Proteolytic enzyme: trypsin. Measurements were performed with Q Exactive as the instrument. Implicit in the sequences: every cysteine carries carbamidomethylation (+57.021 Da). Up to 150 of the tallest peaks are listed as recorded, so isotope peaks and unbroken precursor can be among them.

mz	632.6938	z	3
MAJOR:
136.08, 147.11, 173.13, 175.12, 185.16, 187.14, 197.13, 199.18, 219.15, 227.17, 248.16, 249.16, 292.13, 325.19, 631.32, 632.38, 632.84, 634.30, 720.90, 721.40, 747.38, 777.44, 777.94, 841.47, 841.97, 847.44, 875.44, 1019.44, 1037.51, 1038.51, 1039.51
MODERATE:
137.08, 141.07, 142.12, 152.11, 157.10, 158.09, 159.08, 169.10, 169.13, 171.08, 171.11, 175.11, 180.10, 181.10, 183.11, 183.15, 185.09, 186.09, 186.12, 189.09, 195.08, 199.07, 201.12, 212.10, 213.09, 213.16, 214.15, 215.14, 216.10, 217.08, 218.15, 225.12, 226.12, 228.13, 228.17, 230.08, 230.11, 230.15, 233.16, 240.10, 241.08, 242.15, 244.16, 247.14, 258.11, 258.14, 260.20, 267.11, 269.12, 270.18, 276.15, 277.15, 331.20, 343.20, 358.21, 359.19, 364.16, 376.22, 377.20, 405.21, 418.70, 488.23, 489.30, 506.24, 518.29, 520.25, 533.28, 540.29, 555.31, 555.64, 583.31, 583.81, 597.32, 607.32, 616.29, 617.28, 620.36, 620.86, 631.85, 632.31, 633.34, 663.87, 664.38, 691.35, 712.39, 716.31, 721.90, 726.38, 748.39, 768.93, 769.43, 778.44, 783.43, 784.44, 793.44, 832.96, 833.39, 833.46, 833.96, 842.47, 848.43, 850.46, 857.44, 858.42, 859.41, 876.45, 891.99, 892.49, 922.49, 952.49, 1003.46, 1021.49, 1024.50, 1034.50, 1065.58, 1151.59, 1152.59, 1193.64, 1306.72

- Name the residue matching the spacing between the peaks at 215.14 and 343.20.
  The gap comes to 128.06. The residue that fits is glutamine (Q), residue mass 128.06.

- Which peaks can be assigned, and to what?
  147.11 y1+, 248.16 y2+, 376.22 y3+, 489.30 y4+, 620.36 y11++, 663.87 y12++, 720.90 y13++, 777.44 y14++, 841.47 y15++, 891.99 y16++, 215.14 b2+, 343.20 b3+, 230.15 y2-H2O+, 358.21 y3-H2O+, 359.19 y3-NH3+, 180.10 y3-NH3++, 712.39 y13-NH3++, 768.93 y14-NH3++, 832.96 y15-NH3++, 197.13 b2-H2O+, 325.19 b3-H2O+, 187.14 a2+, 620.86 y11++ isotope, 664.38 y12++ isotope, 721.40 y13++ isotope, 721.90 y13++ 2nd isotope, 769.43 y14-NH3++ isotope, 777.94 y14++ isotope, 778.44 y14++ 2nd isotope, 833.46 y15-NH3++ isotope, 833.96 y15-NH3++ 2nd isotope, 841.97 y15++ isotope, 842.47 y15++ 2nd isotope, 892.49 y16++ isotope

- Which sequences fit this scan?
  - LTQINSGRPVQNVLQTK | near certain, 99%
Likely interfering peptide: ILYQLQETEK/2 at m/z 632.84, with 227.17 b2+, 276.15 y2+, 377.20 y3+, 506.24 y4+, 518.29 b4+, 634.30 y5+, 747.38 y6+, 875.44 y7+, 1038.51 y8+, 1151.59 y9+